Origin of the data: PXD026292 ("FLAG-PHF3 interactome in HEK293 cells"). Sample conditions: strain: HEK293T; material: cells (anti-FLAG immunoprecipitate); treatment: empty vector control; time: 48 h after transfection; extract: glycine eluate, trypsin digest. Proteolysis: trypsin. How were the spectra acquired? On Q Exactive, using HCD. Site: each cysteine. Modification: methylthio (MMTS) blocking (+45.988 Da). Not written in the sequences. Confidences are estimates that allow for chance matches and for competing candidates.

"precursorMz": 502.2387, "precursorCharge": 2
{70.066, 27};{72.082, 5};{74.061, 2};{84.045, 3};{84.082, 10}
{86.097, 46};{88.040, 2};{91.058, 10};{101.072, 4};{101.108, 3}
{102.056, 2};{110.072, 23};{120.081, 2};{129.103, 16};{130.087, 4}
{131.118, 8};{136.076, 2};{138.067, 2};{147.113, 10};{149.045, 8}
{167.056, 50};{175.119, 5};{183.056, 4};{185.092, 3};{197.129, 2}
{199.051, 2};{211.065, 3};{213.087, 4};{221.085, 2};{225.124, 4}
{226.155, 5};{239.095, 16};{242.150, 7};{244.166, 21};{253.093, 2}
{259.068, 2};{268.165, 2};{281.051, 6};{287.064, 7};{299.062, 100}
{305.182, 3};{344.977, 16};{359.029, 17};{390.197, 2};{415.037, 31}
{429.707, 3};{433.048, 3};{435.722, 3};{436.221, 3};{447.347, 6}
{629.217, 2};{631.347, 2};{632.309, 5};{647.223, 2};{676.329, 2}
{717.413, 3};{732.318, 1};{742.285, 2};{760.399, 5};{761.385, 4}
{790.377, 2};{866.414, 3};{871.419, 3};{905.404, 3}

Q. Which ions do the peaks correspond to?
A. {"y1": 147.113, "y2": 244.166, "y7": 717.413, "y8": 866.414, "b2": 287.064, "b6": 647.223, "y1-H2O": 129.103, "y1-NH3": 130.087, "y2-H2O": 226.155, "b6-H2O": 629.217, "a2": 259.068, "P immonium": 70.066, "T immonium": 74.061, "K-NH3 immonium": 84.082, "L/I immonium": 86.097, "K immonium": 101.108, "H immonium": 110.072}

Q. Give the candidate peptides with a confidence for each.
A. HCTASTLPK
Confidence in the match: secure, 99%
Runners-up: -

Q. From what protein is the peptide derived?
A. Cytoskeleton-associated protein 5 (CKAP5, Q14008), residues 426 to 434.

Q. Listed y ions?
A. y1, y2, y7 and y8.

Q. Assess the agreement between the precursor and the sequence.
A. Calculation gives m/z 502.2386, hence an error of +0.2 ppm.

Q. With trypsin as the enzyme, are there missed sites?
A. Zero missed sites.